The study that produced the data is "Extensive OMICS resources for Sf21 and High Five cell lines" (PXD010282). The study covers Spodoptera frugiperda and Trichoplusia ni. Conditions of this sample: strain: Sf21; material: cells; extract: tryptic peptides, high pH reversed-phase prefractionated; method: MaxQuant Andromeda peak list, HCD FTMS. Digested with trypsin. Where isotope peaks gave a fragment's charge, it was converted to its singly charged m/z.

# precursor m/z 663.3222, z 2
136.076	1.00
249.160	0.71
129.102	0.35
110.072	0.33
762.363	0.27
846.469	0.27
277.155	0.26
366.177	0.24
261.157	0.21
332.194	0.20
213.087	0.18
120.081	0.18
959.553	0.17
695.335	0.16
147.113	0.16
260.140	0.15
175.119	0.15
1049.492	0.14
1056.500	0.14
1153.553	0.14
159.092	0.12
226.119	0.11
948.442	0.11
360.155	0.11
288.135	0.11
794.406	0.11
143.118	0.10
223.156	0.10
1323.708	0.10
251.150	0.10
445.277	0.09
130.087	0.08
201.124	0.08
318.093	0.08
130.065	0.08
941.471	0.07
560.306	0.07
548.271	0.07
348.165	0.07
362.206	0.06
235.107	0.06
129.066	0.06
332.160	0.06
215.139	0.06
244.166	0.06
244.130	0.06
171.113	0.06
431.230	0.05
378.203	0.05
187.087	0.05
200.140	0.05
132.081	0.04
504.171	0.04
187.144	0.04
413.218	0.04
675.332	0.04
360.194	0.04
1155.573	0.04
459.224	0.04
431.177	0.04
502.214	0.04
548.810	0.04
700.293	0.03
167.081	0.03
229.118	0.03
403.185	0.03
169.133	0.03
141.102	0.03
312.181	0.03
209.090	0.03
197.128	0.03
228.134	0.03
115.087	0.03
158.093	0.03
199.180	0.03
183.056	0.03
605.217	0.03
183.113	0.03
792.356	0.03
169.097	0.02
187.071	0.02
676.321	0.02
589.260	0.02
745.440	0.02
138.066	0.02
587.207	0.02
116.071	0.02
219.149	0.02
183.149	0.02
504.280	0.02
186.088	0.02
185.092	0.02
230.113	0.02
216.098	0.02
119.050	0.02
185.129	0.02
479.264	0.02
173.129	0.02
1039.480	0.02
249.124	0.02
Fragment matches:
y1 +K	147.113
y2 +N	261.157
y3 +A	332.194
y4 +I	445.277
y5 +D	560.306
y6 +D	675.332
y7 +S	762.363
y8 +W	948.442
y9 +T	1049.492
b2 +YL	277.155
b3 +T	378.203
y1-H2O	129.102
y1-NH3	130.087
y2-NH3	244.130
b3-H2O	360.194
a2	249.160
internal-SDD	318.093
internal-SDDI	431.177
internal-WSDD	504.171
Y immonium	136.076
W immonium	159.092
Sequences that fit:
1) YLTWSDDIANK (very strong)
Modified residues: none | Elemental formula: C60H88N14O20 | Monoisotopic mass: 1324.6299 Da | Intensity explained: 45% | Backbone bonds with an ion: 9 of 10